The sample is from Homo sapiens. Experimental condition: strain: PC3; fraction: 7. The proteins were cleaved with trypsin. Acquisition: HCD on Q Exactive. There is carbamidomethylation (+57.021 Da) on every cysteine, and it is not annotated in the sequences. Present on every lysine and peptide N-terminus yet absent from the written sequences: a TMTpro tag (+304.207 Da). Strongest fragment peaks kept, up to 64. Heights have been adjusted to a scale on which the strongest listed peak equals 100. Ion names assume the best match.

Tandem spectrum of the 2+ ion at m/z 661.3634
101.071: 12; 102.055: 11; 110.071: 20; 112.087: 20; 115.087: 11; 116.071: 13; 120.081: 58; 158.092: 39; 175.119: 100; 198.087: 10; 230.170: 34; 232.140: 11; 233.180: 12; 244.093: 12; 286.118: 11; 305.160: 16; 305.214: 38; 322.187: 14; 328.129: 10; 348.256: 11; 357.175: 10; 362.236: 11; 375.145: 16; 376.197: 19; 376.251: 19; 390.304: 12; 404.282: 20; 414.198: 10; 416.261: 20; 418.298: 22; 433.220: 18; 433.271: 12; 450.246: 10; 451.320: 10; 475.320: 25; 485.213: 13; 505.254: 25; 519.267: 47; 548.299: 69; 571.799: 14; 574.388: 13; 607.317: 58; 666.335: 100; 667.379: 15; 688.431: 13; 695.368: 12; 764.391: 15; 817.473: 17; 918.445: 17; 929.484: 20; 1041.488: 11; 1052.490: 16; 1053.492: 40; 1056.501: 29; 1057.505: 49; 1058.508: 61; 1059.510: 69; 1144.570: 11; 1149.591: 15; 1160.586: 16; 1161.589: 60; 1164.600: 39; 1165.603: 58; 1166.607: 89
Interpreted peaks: 175.12 is y1 +R, 232.14 is y2 +G, 505.25 is y4 +LC, 918.45 is y8, 404.28 is b1 +V, 475.32 is b2 +A, 574.39 is b3 +V, 688.43 is b4 +N, 817.47 is b5 +E, 158.09 is y1-NH3, 375.15 is y3-NH3, 102.06 is E immonium, 112.09 is R-NH3 immonium, 305.21 is cleaved tag
Top candidate: VAVNELCGR
How sure: 0.99
Other candidates: n/a
Chemical formula: C49[13C]7H97N15[15N]2O17S | Theoretical neutral mass: 1320.7145 Da | Share of listed intensity explained: 21% | Bond coverage: 7 of 8 | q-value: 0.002 | Precursor neutral mass: 1320.712 Da | Residues whose order the peaks leave open: L6-C7